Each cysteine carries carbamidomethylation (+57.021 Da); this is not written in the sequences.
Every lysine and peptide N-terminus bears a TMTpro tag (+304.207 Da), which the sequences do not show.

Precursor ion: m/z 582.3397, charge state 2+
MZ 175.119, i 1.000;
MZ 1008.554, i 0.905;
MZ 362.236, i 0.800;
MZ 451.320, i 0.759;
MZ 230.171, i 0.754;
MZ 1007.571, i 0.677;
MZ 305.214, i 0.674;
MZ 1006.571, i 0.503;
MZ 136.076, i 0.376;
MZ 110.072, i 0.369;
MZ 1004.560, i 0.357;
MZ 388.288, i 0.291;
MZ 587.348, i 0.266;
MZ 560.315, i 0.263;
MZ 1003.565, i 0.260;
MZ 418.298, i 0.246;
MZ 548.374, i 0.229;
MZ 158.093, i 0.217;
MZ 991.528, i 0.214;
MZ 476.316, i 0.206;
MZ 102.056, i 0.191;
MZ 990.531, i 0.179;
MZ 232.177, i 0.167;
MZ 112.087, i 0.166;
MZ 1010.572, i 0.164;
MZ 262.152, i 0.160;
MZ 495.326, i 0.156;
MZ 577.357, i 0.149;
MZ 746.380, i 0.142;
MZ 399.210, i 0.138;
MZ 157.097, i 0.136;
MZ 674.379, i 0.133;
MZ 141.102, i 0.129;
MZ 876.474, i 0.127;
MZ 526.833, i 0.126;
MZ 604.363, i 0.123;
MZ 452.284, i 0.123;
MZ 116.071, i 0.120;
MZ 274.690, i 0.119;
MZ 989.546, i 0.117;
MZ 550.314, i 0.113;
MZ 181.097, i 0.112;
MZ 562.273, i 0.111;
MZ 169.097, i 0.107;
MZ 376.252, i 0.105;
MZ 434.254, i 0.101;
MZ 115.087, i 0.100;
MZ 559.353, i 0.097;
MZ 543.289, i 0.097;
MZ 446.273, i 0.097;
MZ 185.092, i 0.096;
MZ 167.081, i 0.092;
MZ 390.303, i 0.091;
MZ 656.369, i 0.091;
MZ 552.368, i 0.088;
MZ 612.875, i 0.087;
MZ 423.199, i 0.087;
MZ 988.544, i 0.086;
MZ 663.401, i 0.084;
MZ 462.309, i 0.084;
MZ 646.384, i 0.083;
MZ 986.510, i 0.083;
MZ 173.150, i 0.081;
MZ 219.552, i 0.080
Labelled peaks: y1 +R (175.119); y4 +TGL (446.273); y5 +N (560.315); y7 +GE (746.380); b1 +I (418.298); b3 +GE (604.363); b6 +NTG (876.474); y1-NH3 (158.093); y5-NH3 (543.289); a1 (390.303); E immonium (102.056); R-NH3 immonium (112.087); cleaved tag (305.214)
Proposed sequence: IGENTGLR (confidence 0.99)
Formula: C43[13C]7H87N13[15N]2O16; Calculated monoisotopic mass: 1162.6631 Da; Precursor mass error: +1.5 ppm; Intensity explained: 24%; Observed mass: 1162.665 Da

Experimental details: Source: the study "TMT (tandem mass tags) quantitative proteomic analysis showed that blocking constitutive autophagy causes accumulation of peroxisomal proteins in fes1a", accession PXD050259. Material from Arabidopsis thaliana was analysed. The study asks how autophagy contributes to acquired thermotolerance in Arabidopsis lacking the HSP70 co-chaperone FES1a. atg7 and atg7 fes1a seedlings were heat-acclimated, exposed to lethal heat stress and allowed to recover for 24 h, with unstressed seedlings as controls, in three biological replicates. Proteomes were compared by TMT quantitative proteomics. Sample details: material: seedlings; medium: MS solid medium. Enzyme used for proteolysis: trypsin. Fragmentation: HCD; instrument: Q Exactive HF.